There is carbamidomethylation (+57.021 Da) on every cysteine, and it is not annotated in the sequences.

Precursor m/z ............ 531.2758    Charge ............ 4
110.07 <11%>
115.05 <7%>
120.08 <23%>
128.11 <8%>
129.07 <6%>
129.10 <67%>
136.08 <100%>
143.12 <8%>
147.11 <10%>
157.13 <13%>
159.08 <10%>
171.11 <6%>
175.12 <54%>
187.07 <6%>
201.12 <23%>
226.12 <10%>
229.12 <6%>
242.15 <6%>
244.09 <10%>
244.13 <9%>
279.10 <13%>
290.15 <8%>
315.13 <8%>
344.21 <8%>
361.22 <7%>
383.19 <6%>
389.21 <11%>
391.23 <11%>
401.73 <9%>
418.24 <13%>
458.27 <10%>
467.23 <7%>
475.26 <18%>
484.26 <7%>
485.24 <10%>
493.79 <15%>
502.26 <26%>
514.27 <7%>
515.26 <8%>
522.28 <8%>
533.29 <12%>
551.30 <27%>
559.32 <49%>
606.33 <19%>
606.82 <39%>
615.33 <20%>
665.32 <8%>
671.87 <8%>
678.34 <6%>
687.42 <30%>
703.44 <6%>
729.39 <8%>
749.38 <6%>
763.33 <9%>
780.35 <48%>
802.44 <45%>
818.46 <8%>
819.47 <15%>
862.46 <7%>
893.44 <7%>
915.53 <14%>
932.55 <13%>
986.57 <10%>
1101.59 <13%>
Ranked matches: {"KTGSQYDIQDAIDKGLVDR": 0.99}
Mods: none
Formula: C90H148N26O33
Monoisotopic mass: 2121.0702 Da
Intensity explained: 67%
Bond coverage: 13 of 18
Protein: Desmoplakin (DSP, P15924)
Species: Homo sapiens
Stretches of unproven order: K1-Q5, G15-L16
Identified fragments: 175.12 y1, 290.15 y2, 389.21 y3, 559.32 y5, 687.42 y6, 344.21 y6^2, 802.44 y7, 401.73 y7^2, 915.53 y8, 458.27 y8^2, 986.57 y9, 493.79 y9^2, 1101.59 y10, 551.30 y10^2, 615.33 y11^2, 671.87 y12^2, 729.39 y13^2, 502.26 b5, 665.32 b6, 780.35 b7, 893.44 b8, 606.33 y11-H2O^2, 606.82 y11-NH3^2, 484.26 b5-H2O, 485.24 b5-NH3, 763.33 b7-NH3, 143.12 int(GL-CO), 159.08 int(TG), 171.11 int(GL), 187.07 int(DA), 242.15 int(IQ), 244.09 int(QD), 244.13 int(DK), 279.10 int(YD), 315.13 int(QDA), 136.08 imm(Y)

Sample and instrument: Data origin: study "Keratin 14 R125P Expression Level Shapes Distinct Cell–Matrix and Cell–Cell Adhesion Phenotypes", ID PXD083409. The biological material was derived from Homo sapiens. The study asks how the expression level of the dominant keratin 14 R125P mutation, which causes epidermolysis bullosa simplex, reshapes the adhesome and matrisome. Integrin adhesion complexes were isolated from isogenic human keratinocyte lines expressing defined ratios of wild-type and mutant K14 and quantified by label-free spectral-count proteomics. The sample was digested using trypsin. Analysis was carried out on Q Exactive HF.